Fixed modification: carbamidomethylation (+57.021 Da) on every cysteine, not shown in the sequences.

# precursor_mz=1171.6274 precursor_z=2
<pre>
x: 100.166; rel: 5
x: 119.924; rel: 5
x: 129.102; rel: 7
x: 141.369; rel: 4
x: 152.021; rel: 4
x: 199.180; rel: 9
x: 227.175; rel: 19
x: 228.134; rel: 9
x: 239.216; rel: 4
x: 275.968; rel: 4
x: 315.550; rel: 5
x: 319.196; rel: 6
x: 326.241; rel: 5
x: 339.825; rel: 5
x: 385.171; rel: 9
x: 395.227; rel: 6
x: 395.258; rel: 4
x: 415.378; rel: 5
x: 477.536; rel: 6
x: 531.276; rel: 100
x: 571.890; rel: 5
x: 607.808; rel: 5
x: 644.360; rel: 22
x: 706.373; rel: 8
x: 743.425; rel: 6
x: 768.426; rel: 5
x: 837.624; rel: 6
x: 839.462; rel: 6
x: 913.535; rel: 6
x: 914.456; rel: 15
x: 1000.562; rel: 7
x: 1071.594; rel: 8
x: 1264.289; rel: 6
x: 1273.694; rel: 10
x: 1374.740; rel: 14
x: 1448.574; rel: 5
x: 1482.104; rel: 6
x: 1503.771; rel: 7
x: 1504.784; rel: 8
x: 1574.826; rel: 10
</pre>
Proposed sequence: ILVQANEAETTTASGLVIPDTAK
Confidence: 0.99
Could also be: none close
Mods: none; Calculated mass: 2341.2377 Da; Share of listed intensity explained: 71%; Bonds covered: 13 of 22; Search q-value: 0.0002; Species: Mycobacterium tuberculosis; Order not fixed by the main ion series: Q4-E7, G15-L16, P19-D20, T21-K23
Assigned peaks:
531.276 → y5
644.360 → y6
227.175 → b2
1374.740 → y14
1273.694 → y13
1574.826 → y16
199.180 → a2
228.134 → int. VQ
385.171 → int. PDTA
1071.594 → y11
1504.784 → y15 isotope
1503.771 → y15
1000.562 → y10
129.102 → y1-H2O
743.425 → y7
319.196 → y3
913.535 → y9
839.462 → b8
768.426 → b7
326.241 → b3

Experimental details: Species in the dataset: Homo sapiens and Mycobacterium tuberculosis H37Rv. Sample details: material: exhaled breath condensate; extract: total protein, trypsin digest. The proteins had been digested by trypsin. The experiment used Q Exactive HF-X as its mass spectrometer.